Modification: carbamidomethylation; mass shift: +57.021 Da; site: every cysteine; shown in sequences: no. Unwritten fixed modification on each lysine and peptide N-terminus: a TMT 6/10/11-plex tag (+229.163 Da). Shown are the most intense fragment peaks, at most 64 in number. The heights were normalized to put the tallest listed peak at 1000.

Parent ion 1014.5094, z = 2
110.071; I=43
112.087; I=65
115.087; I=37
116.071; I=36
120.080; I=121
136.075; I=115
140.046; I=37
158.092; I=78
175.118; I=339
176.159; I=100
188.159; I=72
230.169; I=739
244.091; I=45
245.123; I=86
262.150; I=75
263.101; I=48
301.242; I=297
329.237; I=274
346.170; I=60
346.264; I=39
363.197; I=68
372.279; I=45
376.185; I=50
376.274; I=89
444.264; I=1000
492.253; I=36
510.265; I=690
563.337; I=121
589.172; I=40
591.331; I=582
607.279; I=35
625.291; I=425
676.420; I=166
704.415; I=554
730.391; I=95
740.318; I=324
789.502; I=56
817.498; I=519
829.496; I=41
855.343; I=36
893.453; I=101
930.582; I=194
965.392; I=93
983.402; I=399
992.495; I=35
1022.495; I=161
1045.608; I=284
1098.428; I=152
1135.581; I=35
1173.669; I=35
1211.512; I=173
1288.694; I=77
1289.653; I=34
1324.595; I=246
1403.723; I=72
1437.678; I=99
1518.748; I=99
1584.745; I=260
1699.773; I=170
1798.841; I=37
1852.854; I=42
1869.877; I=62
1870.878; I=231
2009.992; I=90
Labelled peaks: 112.087 imm(R-NH3), 120.080 imm(F), 158.092 y1-NH3, 175.118 y1, 230.169 tag ion, 244.091 int(DQ), 245.123 y2-NH3, 262.150 y2, 263.101 int(DF), 301.242 a1, 329.237 b1, 346.170 y3-NH3, 363.197 y3, 376.185 int(DFI), 444.264 b2, 492.253 y4-H2O, 510.265 y4, 563.337 a3, 591.331 b3, 607.279 y5-H2O, 625.291 y5, 676.420 a4, 704.415 b4, 740.318 y6, 789.502 a5, 817.498 b5, 855.343 y7, 930.582 b6, 965.392 y8-H2O, 983.402 y8, 1045.608 b7, 1098.428 y9, 1173.669 b8, 1211.512 y10, 1288.694 b9, 1324.595 y11, 1403.723 b10, 1437.678 y12, 1518.748 b11, 1584.745 y13, 1699.773 y14
Proposed peptides:
  VDFILIDQDDDFTSR, high
Modifications: only the fixed ones; Elemental formula: C87[13C]4H139N20[15N]O31; Monoisotopic mass: 2027.0050 Da; Error: -0.4 ppm; Explained intensity: 85%; Cleavages seen: 14 of 14; Protein: TNF receptor-associated factor (NEMVEDRAFT_v1g207593, A7S6K0); Residues: 308-322; Species: Nematostella vectensis; Residues the ladder does not order: none

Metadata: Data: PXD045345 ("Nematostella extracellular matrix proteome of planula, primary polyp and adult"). Source organism: Nematostella vectensis. Conditions of this sample: material: decellularized mesoglea (extracellular matrix). Proteins were cut into peptides with trypsin. The mass spectrometer was Q Exactive.